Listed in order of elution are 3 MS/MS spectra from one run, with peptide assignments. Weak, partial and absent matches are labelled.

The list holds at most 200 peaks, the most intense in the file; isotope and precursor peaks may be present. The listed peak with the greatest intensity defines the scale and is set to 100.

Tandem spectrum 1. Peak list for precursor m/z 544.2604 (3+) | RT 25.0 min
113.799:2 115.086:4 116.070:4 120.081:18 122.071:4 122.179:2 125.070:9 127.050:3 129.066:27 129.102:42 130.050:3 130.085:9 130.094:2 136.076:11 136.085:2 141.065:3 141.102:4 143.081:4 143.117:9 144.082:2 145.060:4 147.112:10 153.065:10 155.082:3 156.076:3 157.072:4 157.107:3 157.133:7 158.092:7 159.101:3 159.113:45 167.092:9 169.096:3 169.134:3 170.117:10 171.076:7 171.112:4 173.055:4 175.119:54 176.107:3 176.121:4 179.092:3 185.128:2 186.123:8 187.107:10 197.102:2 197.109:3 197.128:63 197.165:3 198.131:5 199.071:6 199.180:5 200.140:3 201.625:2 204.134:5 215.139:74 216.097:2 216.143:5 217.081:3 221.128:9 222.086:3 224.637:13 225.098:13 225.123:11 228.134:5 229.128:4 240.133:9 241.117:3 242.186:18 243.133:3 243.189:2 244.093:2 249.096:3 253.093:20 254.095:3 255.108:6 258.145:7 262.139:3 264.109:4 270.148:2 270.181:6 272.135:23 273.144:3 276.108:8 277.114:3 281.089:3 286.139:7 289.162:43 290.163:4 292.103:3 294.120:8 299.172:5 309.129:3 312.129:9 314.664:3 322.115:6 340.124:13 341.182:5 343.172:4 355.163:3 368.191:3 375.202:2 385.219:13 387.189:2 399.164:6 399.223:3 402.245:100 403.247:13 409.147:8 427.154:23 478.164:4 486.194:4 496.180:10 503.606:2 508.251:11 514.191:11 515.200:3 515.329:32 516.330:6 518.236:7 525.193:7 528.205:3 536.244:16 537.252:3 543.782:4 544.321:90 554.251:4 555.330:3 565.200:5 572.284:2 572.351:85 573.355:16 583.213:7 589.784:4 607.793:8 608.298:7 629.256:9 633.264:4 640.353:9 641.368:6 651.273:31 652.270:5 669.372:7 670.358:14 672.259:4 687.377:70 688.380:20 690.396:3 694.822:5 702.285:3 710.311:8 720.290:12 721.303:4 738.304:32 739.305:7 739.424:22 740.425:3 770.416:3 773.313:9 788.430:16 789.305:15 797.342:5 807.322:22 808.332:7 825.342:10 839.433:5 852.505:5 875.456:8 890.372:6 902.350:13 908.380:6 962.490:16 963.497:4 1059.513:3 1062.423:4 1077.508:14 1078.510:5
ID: EISSHDSSTN(deam)GLINR (confidence 0.99)
Mass error: -0.0 ppm | Backbone bonds with an ion: 12 of 14 | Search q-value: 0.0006 | Species: Escherichia coli
Matched peaks: int. GL-CO at 143.12; int. N(deam)G-CO at 145.06; y1-H2O at 157.11; y1-NH3 at 158.09; int. GL at 171.11; int. N(deam)G at 173.06; y1 at 175.12; y1 isotope at 176.12; int. SH-CO at 197.10; int. TN(deam)-H2O at 199.07; int. IN-CO at 200.14; y3 2+ at 201.63; a2 at 215.14; a2 isotope at 216.14; int. TN(deam) at 217.08; int. SH at 225.10; b2-H2O at 225.12; int. IN at 228.13; b2 at 243.13; int. HD at 253.09; int. HD isotope at 254.10; y2-NH3 at 272.14; int. N(deam)GL at 286.14; y2 at 289.16; y2 isotope at 290.16; int. SSH-H2O at 294.12; int. SSH at 312.13; int. SHD-H2O at 322.12; int. SHD at 340.12; y3-NH3 at 385.22; int. TN(deam)GL at 387.19; int. N(deam)GLI at 399.22; y3 at 402.25; y3 isotope at 403.25; int. SSHD at 427.15; y4 at 515.33; y4 isotope at 516.33; b5-H2O at 536.24; b5-H2O isotope at 537.25; b5 at 554.25; y5-NH3 at 555.33; y5 at 572.35; y5 isotope at 573.36; y11 2+ at 607.79; y11 2+ isotope at 608.30; b6-H2O at 651.27; b6-H2O isotope at 652.27; y6 at 687.38; y6 isotope at 688.38; y13 2+ at 694.82; b7-H2O at 738.30; b7-H2O isotope at 739.31; y7-H2O at 770.42; y7 at 788.43; b8-H2O at 825.34; y8 at 875.46; y9 at 962.49; y9 isotope at 963.50; y10-H2O at 1059.51; y10 at 1077.51; y10 isotope at 1078.51

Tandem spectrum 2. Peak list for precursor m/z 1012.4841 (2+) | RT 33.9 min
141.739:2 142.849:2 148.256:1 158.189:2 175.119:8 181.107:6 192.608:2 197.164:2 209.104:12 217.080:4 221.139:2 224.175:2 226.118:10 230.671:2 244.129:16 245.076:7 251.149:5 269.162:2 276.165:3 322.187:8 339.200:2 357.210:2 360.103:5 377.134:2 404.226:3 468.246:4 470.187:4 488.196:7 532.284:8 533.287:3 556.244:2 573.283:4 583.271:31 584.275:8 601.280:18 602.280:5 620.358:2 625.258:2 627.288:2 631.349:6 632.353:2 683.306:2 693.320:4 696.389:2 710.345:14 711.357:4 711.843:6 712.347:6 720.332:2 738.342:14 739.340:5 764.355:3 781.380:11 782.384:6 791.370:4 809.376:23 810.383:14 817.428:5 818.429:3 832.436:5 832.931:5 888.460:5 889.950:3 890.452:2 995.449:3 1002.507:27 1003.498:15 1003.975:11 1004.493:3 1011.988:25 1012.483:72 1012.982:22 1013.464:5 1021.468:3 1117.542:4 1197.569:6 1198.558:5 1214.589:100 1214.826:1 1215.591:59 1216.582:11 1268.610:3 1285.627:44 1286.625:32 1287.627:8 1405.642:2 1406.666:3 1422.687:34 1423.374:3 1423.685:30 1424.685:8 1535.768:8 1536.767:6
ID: DEDKLHAPDNAWVQQTR with an M+1 precursor (confidence 0.99)
Backbone bonds with an ion: 15 of 16 | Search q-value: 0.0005 | Species: Escherichia coli
Matched peaks: y1 at 175.12; int. HA-CO at 181.11; int. HA at 209.10; a2 at 217.08; int. DK at 244.13; b2 at 245.08; int. LH at 251.15; y2 at 276.17; int. LHA at 322.19; int. DKL at 357.21; b3 at 360.10; y3 at 404.23; b4-H2O at 470.19; b4 at 488.20; y4 at 532.28; y4 isotope at 533.29; a5 at 573.28; b5-H2O at 583.27; b5-H2O isotope at 584.28; b5 at 601.28; b5 isotope at 602.28; y5 at 631.35; y5 isotope at 632.35; a6 at 710.35; y12 2+ at 711.84; y12 2+ isotope at 712.35; b6-H2O at 720.33; b6 at 738.34; b6 isotope at 739.34; a7 at 781.38; a7 isotope at 782.38; b7-H2O at 791.37; b7 at 809.38; b7 isotope at 810.38; y6 at 817.43; y6 isotope at 818.43; y14 2+ at 832.44; y14 2+ isotope at 832.93; y7 at 888.46; y15 2+ at 889.95; y15 2+ isotope at 890.45; y8 at 1002.51; p 2+ at 1011.99; p 2+ isotope at 1012.48; p 2+ 2nd isotope at 1012.98; b9 at 1021.47; y9 at 1117.54; y10-NH3 at 1197.57; y10 at 1214.59; y10 isotope at 1215.59; y11-NH3 at 1268.61; y11 at 1285.63; y11 isotope at 1286.63; y11 2nd isotope at 1287.63; y12-NH3 at 1405.64; y12 at 1422.69; y12 isotope at 1423.69; y12 2nd isotope at 1424.69; y13 at 1535.77; y13 isotope at 1536.77

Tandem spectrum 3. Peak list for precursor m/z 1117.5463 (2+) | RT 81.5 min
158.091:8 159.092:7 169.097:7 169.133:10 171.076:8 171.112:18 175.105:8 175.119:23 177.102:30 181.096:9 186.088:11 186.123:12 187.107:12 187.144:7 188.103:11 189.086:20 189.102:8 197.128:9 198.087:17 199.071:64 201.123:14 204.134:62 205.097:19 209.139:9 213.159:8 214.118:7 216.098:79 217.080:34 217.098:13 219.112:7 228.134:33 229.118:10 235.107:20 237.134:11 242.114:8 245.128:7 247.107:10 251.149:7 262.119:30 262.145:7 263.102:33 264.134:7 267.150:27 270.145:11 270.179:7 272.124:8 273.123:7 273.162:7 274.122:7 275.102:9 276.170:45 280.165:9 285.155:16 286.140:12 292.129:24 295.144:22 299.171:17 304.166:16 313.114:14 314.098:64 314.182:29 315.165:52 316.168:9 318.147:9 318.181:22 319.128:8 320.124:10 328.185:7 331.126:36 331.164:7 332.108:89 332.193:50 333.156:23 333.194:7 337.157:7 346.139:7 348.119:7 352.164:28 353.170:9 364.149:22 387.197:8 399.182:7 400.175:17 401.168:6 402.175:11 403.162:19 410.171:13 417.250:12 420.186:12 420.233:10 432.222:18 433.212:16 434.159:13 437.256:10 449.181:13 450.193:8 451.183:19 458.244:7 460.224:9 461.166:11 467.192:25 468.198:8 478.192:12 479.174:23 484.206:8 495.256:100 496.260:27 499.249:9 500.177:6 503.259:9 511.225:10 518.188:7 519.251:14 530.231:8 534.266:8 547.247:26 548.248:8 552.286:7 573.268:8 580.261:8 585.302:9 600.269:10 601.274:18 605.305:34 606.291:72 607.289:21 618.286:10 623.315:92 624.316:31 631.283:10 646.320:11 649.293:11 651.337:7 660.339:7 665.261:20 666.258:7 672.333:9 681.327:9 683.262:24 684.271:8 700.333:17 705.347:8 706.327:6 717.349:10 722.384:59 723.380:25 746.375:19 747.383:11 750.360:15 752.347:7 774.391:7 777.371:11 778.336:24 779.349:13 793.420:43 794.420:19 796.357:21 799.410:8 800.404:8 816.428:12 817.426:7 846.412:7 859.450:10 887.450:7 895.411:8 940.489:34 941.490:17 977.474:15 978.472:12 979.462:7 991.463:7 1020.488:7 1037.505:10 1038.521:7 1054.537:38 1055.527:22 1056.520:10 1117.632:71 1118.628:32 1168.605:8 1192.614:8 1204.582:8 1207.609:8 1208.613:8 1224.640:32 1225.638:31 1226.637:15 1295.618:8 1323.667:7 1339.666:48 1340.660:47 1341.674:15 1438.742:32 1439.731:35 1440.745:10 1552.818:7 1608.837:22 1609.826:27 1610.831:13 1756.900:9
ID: N(deam)TDFFGLVDGLNFAVQYQGK (confidence 0.70); NTDFFGLVDGLNFAVQYQGK with an M+1 precursor (confidence 0.05)
The extra dalton could be deamidation or an isotope peak.
Matched peaks (best match): int. QG-CO at 158.09; int. GL at 171.11; int. FG-CO at 177.10; int. QG at 186.09; y2-H2O at 186.12; y2-NH3 at 187.11; a2 at 189.09; b2-H2O at 199.07; y2 at 204.13; int. FG at 205.10; int. LV at 213.16; b2 at 217.08; int. FA at 219.11; int. LN at 228.13; int. DF-CO at 235.11; int. NF at 262.12; int. DF at 263.10; int. QY-CO at 264.13; int. FF-CO at 267.15; int. GLV at 270.18; int. VDG at 272.12; int. GLN at 285.16; int. DGL at 286.14; int. QY at 292.13; int. FF at 295.14; int. AVQ at 299.17; b3-H2O at 314.10; y3-H2O at 314.18; y3-NH3 at 315.17; y3-NH3 isotope at 316.17; int. FGL at 318.18; int. LVD at 328.19; b3 at 332.11; y3 at 332.19; int. NFA at 333.16; y3 isotope at 333.19; int. TDF-H2O at 346.14; int. FFG at 352.16; int. FFG isotope at 353.17; int. TDF at 364.15; int. DFF at 410.17; int. FGLV at 417.25; int. QYQ at 420.19; int. GLNF at 432.22; a4 at 451.18; b4-H2O at 461.17; int. DFFG at 467.19; int. DFFG isotope at 468.20; b4 at 479.17; y4 at 495.26; y4 isotope at 496.26; y5-NH3 at 606.29; y5-NH3 isotope at 607.29; y5 at 623.32; y5 isotope at 624.32; b6-H2O at 665.26; b6 at 683.26; b6 isotope at 684.27; y6 at 722.38; y6 isotope at 723.38; b7-H2O at 778.34; y7 at 793.42; y7 isotope at 794.42; b7 at 796.36; y8 at 940.49; y8 isotope at 941.49; y9-NH3 at 1037.51; y9 at 1054.54; y11-NH3 at 1207.61; y11-NH3 isotope at 1208.61; y11 at 1224.64; y11 isotope at 1225.64; y11 2nd isotope at 1226.64; y12 at 1339.67; y12 isotope at 1340.66; y12 2nd isotope at 1341.67; y13 at 1438.74; y15 at 1608.84; y15 isotope at 1609.83; y15 2nd isotope at 1610.83

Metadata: Taxon: Escherichia coli. The peptides come from proteins digested with trypsin. Note that the data were acquired on Q Exactive with HCD fragmentation.